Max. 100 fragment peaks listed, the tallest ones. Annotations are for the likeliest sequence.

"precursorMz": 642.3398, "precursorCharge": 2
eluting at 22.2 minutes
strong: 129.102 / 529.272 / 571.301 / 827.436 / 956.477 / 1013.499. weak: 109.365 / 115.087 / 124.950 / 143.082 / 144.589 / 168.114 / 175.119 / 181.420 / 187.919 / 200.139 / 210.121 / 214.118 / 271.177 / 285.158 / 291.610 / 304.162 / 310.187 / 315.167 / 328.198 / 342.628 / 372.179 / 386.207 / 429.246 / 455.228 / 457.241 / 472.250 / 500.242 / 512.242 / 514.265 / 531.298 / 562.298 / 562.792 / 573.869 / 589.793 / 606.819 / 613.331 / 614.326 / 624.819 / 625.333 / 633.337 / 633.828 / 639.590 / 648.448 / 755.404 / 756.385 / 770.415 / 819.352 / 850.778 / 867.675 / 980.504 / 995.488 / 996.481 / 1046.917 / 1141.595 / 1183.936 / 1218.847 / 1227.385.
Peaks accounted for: {"175.119": "y1", "304.162": "y2", "472.250": "y4", "529.272": "y5", "770.415": "y7", "827.436": "y8", "956.477": "y9", "1013.499": "y10", "1141.595": "y11", "571.301": "y11++", "606.819": "y12++", "143.082": "b2", "271.177": "b3", "328.198": "b4", "457.241": "b5", "514.265": "b6", "755.404": "b8", "455.228": "y4-NH3", "512.242": "y5-NH3", "625.333": "y6-NH3", "995.488": "y10-H2O", "996.481": "y10-NH3", "562.298": "y11-H2O++", "562.792": "y11-NH3++", "310.187": "b4-H2O", "115.087": "a2", "429.246": "a5", "633.337": "precursor-H2O++", "633.828": "precursor-NH3++", "200.139": "int. AK", "315.167": "int. KGE"}
Candidates:
1. AAKGEGQLGPAER	very high
Mods: none | Elemental formula: C53H90N18O19 | Intensity explained: 75% | Measured neutral mass: 1282.665 Da | Stretches of unproven order: Q7-L8, P10-A11

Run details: Biological source: Homo sapiens. The data were collected using HCD fragmentation.